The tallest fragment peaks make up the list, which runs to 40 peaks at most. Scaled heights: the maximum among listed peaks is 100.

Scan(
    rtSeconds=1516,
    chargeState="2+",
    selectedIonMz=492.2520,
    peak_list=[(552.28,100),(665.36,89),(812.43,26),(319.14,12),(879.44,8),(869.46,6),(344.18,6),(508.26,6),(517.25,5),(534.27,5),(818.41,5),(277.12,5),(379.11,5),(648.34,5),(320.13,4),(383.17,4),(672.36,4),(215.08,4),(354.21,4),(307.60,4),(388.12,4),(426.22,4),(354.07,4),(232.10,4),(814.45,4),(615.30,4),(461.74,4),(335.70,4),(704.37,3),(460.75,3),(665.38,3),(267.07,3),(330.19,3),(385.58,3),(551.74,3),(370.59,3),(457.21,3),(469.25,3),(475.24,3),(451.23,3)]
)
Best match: NGFITREF
Confidence: near certain
PTMs: none; Precursor mass error: +2.3 ppm; Bonds covered: 6 of 7; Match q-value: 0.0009; From protein: Peroxisome proliferator-activated receptor alpha (Ppara, P23204); Taxon: Mus musculus; Order not fixed by the main ion series: R6-E7
Ions assigned:
  277.12 y2-H2O
  319.14 b3
  426.22 y7-H2O++
  451.23 y3
  534.27 y4-H2O
  552.28 y4
  648.34 y5-NH3
  665.36 y5
  672.36 b6-NH3
  812.43 y6
  818.41 b7
  869.46 y7

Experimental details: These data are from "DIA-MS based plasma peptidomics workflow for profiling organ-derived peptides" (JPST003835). Taxon: Mus musculus. The sample: material: plasma; extract: endogenous peptide extract. A protease was not used on the sample before the peptides were measured. Data were collected on timsTOF HT.